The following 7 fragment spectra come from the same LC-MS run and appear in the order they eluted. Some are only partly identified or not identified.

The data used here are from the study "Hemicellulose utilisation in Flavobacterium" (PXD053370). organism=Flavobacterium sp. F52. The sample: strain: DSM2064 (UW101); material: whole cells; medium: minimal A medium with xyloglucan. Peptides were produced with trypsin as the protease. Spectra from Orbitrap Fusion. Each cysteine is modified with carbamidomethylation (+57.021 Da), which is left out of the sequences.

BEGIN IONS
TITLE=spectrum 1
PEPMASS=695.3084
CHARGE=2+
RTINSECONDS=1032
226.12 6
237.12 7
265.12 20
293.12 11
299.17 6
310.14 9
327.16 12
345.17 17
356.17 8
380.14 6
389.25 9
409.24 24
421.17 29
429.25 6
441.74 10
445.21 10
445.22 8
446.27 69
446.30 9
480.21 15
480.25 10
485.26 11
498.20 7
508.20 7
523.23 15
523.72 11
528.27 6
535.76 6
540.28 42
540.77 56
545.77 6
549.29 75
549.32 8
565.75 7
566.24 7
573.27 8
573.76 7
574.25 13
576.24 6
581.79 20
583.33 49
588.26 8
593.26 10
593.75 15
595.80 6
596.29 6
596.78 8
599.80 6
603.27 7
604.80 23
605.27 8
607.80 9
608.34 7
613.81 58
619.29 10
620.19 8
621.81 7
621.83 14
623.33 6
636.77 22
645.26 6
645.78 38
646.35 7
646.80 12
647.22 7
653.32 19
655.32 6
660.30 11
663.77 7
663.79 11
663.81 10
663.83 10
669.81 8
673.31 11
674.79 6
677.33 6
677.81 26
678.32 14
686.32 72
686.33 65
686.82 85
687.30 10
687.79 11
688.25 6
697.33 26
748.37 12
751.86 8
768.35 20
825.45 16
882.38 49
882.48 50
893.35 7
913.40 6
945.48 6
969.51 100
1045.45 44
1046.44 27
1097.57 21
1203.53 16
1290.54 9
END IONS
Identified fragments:
ion	m/z
precursor-H2O 2+ isotope	686.82
precursor-H2O 2+	686.32
y(7)	882.38
y(8)	1045.45
y(11) 2+	645.78
y(3)	409.24
y(11)-H2O 2+	636.77
y(6)	768.35
y(5)	653.32
b(4)	345.17
y(10)	1203.53
y(8) 2+	523.23
y(10)-NH3 2+	593.75
b(4)-H2O	327.16
y(10)-H2O 2+	593.26
y(11)	1290.54
b(6)-NH3	605.27
y(9) 2+	573.76
Match: VSGTYNN[Deamidated]DEYVK (98%)
Cleavages seen: 8 of 11; Measured neutral mass: 1388.602 Da; Residues whose order the peaks leave open: D8-E9, Y10-K12

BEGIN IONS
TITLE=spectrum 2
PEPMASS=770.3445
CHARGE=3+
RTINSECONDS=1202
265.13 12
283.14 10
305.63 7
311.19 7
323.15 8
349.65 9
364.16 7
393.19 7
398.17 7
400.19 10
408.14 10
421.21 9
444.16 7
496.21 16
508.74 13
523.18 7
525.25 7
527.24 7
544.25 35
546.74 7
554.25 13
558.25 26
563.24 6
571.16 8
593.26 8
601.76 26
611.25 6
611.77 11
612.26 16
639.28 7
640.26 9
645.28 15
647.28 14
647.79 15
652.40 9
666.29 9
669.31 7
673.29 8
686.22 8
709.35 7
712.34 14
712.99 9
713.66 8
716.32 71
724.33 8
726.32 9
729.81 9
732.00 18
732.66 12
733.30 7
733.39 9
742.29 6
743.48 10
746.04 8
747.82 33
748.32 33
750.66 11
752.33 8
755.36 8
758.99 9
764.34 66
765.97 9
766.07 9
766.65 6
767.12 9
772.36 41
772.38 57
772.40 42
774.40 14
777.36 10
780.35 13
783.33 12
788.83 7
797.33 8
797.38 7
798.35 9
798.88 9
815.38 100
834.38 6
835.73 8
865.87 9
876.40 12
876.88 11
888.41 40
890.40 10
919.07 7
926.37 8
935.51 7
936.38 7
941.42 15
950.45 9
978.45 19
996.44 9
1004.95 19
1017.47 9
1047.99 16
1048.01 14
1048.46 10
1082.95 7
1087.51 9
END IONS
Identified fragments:
ion	m/z
b(8)	815.38
b(7)	716.32
precursor-H2O 3+	764.34
y(7)	888.41
y(9) 2+	544.25
y(12) 2+ isotope	748.32
y(12) 2+	747.82
y(10) 2+	601.76
b(5)	558.25
b(9)	978.45
y(17) 2+	1004.95
b(6)	645.28
b(12) 2+	647.28
b(10) 2+	554.25
y(8) 2+	508.74
y(15) 2+	876.40
b(11) 2+	611.77
b(3)-H2O	283.14
internal YED	408.14
y(18) 3+	712.99
y(11) 2+	666.29
y(17)-NH3 2+	996.44
b(7)-H2O 2+	349.65
y(9)	1087.51
internal SAVY	421.21
b(8)-NH3	798.35
a(9)	950.45
y(6)-H2O	755.36
y(10)-NH3 2+	593.26
b(6) 2+	323.15
b(15) 2+	797.33
b(8)-H2O	797.38
b(15)-NH3 2+	788.83
b(17) 2+	936.38
Match: N[Deamidated]GKEQSAVYEDAQDGYDYKK (98%)
Cleavages seen: 13 of 19; Measured neutral mass: 2308.012 Da; Residues whose order the peaks leave open: N1-G2, E4-Q5, D14-G15, Y16-D17, Y18-K20

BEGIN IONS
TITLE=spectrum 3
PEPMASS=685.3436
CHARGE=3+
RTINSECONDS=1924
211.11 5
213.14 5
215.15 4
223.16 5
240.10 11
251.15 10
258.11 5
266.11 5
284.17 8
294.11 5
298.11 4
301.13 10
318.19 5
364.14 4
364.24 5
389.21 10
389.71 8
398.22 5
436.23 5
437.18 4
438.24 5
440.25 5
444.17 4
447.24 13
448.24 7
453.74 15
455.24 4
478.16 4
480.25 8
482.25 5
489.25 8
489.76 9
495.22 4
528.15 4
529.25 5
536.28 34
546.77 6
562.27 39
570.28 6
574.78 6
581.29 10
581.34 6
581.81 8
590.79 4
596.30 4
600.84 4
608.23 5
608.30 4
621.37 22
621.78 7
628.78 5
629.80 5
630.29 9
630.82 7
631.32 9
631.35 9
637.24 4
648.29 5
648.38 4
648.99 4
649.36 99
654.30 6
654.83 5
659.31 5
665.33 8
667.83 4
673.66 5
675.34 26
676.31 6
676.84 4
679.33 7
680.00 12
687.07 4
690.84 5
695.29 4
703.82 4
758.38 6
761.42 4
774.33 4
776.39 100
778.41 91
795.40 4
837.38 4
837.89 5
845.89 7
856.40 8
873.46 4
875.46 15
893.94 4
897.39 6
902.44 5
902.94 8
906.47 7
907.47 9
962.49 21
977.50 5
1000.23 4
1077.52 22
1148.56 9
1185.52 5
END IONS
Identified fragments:
ion	m/z
y(6)	776.39
b(6)	649.36
b(7)	778.41
y(4)	562.27
b(5)	536.28
y(5)	675.34
a(6)	621.37
y(9)	1077.52
y(8)	962.49
b(8) 2+	453.74
y(7)	875.46
y(3)	447.24
internal EQ-H2O	240.10
b(2)	251.15
internal YH	301.13
y(11)-NH3 2+	630.29
b(12)-H2O 2+ isotope	631.32
y(10)	1148.56
b(6)-H2O	631.35
b(7) 2+	389.71
y(2)	284.17
b(9)-H2O 2+	480.25
b(9) 2+	489.25
b(8)	906.47
y(15) 2+	845.89
b(12)-H2O 2+	630.82
precursor-H2O 3+	679.33
y(10) 2+	574.78
y(6)-H2O	758.38
b(10) 2+	546.77
y(11)-H2O 2+	629.80
internal EQ	258.11
a(2)	223.16
b(9)	977.50
b(3)	364.24
y(7) 2+	438.24
y(16) 2+	902.44
y(16)-NH3 2+	893.94
b(15)-H2O 2+	795.40
y(15)-NH3 2+	837.38
internal EQAD	444.17
Match: HLLN[Deamidated]GIEQADSVTIDYHK (95%)
Cleavages seen: 14 of 17; Measured neutral mass: 2053.009 Da; Residues whose order the peaks leave open: H1-L2, N4-G5, H17-K18

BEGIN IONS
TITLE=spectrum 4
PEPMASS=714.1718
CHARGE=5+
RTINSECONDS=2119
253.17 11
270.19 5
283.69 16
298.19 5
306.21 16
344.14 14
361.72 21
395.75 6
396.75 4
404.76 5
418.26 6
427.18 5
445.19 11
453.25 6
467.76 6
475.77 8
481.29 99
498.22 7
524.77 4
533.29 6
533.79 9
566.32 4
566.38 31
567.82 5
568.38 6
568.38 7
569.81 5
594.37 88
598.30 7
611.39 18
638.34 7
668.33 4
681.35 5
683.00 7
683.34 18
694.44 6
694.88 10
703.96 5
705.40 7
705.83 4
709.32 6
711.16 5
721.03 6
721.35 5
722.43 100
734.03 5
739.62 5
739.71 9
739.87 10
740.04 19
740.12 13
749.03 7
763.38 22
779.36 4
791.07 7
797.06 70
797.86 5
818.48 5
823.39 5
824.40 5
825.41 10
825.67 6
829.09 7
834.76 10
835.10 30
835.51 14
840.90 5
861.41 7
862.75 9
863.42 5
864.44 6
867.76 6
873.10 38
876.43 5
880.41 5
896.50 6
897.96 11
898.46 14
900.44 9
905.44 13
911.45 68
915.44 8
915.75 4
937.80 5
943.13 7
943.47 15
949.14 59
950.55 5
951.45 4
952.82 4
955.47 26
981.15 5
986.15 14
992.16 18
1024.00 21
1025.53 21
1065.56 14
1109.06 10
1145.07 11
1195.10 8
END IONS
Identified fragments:
ion	m/z
b(6)	722.43
b(4)	481.29
b(5)	594.37
y(20) 3+	797.06
y(23) 3+	911.45
y(24) 3+	949.14
y(22) 3+	873.10
a(5)	566.38
y(15) 2+	955.47
y(19) 3+	763.38
y(16) 2+	1024.00
b(6) 2+	361.72
y(8)	1025.53
y(18) 3+ isotope	740.04
b(9)	1065.56
y(14) 2+ isotope	898.46
b(7)	835.51
internal LDD	344.14
y(14) 2+	897.96
b(2)-NH3	253.17
internal DDIT	445.19
y(11) 2+	694.88
y(18) 2+	1109.06
y(21) 3+	834.76
y(18) 3+	739.71
y(20) 2+	1195.10
b(8) 2+	475.77
y(10) 2+	638.34
b(6)-NH3	705.40
y(16) 3+	683.00
internal PNIQ	453.25
b(7) 2+	418.26
y(7)	896.50
b(9) 2+	533.29
a(6)	694.44
b(2)	270.19
y(9) 2+	569.81
b(7)-NH3	818.48
internal PNIQLD	681.35
b(8)	950.55
b(9)-NH3 2+	524.77
Match: IRPNIQLDDITAGIHN[Deamidated]NYELHLEQVEQHKK (80%); alternatively IRPNIQLDDITAGIHNN[Deamidated]YELHLEQVEQHKK (20%)
Same sequence; the site is what is uncertain.
Measured neutral mass: 3565.823 Da

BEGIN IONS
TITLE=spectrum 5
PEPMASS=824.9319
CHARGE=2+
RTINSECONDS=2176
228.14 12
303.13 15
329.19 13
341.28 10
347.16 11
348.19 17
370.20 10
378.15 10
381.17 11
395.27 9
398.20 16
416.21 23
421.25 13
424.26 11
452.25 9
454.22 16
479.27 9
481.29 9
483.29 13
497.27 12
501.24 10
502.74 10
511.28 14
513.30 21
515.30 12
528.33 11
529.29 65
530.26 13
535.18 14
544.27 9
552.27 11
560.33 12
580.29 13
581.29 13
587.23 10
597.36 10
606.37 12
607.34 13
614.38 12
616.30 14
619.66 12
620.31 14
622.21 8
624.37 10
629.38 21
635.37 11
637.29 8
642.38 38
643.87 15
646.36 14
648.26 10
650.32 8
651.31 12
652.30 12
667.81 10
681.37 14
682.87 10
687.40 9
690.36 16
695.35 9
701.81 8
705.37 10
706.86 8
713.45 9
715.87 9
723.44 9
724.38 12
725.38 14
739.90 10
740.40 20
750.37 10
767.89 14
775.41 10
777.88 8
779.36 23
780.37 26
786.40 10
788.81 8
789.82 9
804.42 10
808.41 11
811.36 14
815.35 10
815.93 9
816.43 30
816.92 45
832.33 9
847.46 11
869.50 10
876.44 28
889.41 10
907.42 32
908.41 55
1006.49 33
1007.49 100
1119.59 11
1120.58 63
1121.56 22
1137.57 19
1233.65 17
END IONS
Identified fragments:
ion	m/z
y(8)	1007.49
b(5)	529.29
y(9)	1120.58
y(7)	908.41
precursor-NH3 2+ isotope	816.92
b(6)	642.38
precursor-NH3 2+	816.43
b(4)	416.21
y(6)	779.36
y(10)	1233.65
b(4)-H2O	398.20
internal SSQ	303.13
b(5)-H2O	511.28
y(11) 2+	681.37
y(3)	421.25
a(6)	614.38
y(9)-NH3 2+	552.27
b(6)-H2O	624.37
b(7)-H2O	723.44
precursor-H2O 2+	815.93
y(12)-H2O 2+	715.87
y(5)	650.32
Match: LSSQILVQ[Deamidated]ENDFVR (60%); alternatively LSSQILVQEN[Deamidated]DFVR (30%); alternatively LSSQILVQENDFVR with an M+1 precursor (5%)
Source protein: DNA-directed RNA polymerase subunit beta' (rpoC, A0A444W0W1); Measured neutral mass: 1647.849 Da

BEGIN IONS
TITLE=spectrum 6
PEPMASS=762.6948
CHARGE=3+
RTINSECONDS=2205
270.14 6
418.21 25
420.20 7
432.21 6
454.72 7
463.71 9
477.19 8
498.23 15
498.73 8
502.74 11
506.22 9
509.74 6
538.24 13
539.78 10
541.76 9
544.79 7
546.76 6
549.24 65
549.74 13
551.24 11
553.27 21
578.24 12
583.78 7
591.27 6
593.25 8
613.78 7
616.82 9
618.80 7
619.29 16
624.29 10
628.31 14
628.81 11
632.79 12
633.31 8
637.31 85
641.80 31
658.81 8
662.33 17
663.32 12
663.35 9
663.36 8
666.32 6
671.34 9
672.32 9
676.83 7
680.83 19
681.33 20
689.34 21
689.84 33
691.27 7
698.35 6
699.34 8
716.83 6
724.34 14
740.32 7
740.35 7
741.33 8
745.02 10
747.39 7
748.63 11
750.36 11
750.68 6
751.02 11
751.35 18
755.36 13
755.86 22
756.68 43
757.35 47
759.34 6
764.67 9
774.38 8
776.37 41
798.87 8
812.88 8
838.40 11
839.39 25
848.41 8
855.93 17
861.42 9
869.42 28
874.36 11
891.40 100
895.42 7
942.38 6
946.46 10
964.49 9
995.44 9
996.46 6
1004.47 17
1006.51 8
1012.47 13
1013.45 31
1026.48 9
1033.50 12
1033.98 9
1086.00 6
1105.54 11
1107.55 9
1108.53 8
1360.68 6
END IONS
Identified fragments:
ion	m/z
y(7)	891.40
y(11) 2+	637.31
y(4)	549.24
precursor-H2O 3+	756.68
y(6)	776.37
b(13)-NH3 2+	689.84
b(9)	1013.45
b(12) 2+	641.80
b(16) 2+	869.42
b(7)	839.39
y(3)	418.21
b(14) 2+	755.86
b(13)-H2O 2+	689.34
y(9) 2+	553.27
y(12) 2+ isotope	681.33
y(12) 2+	680.83
y(5)	662.33
y(8)	1004.47
b(9)-H2O 2+	498.23
y(11)-H2O 2+	628.31
y(13) 2+	724.34
b(12)-H2O 2+	632.79
y(11)-NH3 2+	628.81
y(15)-H2O 2+	838.40
y(7)-NH3	874.36
y(8) 2+	502.74
y(9)	1105.54
internal KDN[Deamidated]F	506.22
b(9)-H2O	995.44
y(12)-NH3 2+	672.32
y(18) 2+	1026.48
b(8) 2+	463.71
internal DN[Deamidated]FV	477.19
b(5)	593.25
b(15) 2+	812.88
b(8)-H2O 2+	454.72
b(7) 2+	420.20
b(6)	740.32
b(11) 2+	591.27
b(13) 2+	698.35
y(6)-NH3	759.34
b(10)-H2O 2+	546.76
Match: AYKDN[Deamidated]FVSSPATIDNIMNER (95%)
Cleavages seen: 13 of 19; Measured neutral mass: 2285.063 Da; Residues whose order the peaks leave open: A1-Y2, K3-N5, P10-A11, N18-R20

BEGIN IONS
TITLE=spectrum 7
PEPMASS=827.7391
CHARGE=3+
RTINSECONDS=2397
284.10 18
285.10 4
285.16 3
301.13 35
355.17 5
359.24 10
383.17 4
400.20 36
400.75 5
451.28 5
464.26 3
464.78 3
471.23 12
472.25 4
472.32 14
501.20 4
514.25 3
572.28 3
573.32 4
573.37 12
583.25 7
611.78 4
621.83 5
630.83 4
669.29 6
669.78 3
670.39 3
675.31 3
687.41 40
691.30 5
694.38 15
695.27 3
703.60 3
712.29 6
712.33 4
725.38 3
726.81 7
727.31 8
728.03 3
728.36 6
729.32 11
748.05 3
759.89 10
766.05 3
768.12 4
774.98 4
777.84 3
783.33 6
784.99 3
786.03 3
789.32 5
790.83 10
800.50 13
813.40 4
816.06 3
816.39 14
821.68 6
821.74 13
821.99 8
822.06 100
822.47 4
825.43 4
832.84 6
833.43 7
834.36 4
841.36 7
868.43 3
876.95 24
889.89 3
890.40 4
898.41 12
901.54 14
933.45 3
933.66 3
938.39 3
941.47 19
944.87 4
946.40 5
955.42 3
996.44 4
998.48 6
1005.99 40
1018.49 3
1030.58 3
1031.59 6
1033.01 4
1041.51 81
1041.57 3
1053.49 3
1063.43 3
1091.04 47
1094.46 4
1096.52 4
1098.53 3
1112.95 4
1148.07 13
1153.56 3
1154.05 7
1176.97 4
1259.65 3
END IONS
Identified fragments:
ion	m/z
precursor-NH3 3+	822.06
y(18) 2+	1041.51
y(19) 2+	1091.04
y(6)	687.41
y(17) 2+	1005.99
b(3)	400.20
b(2)	301.13
y(15) 2+	876.95
y(16) 2+	941.47
b(2)-NH3	284.10
y(12) 2+	694.38
y(4)	472.32
y(8)	901.54
y(20) 2+	1148.07
y(7)	800.50
precursor-H2O 3+	821.74
b(4)	471.23
y(5)	573.37
b(6)	729.32
b(13) 2+	790.83
y(13) 2+	759.89
y(3)	359.24
y(14) 2+	833.43
b(5)-NH3	583.25
b(20) 2+	1154.05
b(14) 2+	841.36
b(11) 2+	669.29
b(6)-NH3	712.29
b(14)-NH3 2+	832.84
y(11)-NH3 2+	621.83
y(7) 2+	400.75
b(8)-NH3	946.40
y(8) 2+	451.28
b(3)-NH3	383.17
y(18)-NH3 2+	1033.01
b(10) 2+	611.78
b(17)-H2O 2+	996.44
b(9)	1094.46
y(11)	1259.65
internal NVA	285.16
y(15)-NH3 2+	868.43
b(18)-NH3 2+	1053.49
y(9)	1030.58
y(6)-NH3	670.39
Match: WNVAEESFMKN[Deamidated]NETINTLALR (85%); alternatively WNVAEESFMKNN[Deamidated]ETINTLALR (15%)
Same sequence; the site is what is uncertain.
Cleavages seen: 19 of 20; Measured neutral mass: 2480.195 Da; Residues whose order the peaks leave open: A19-L20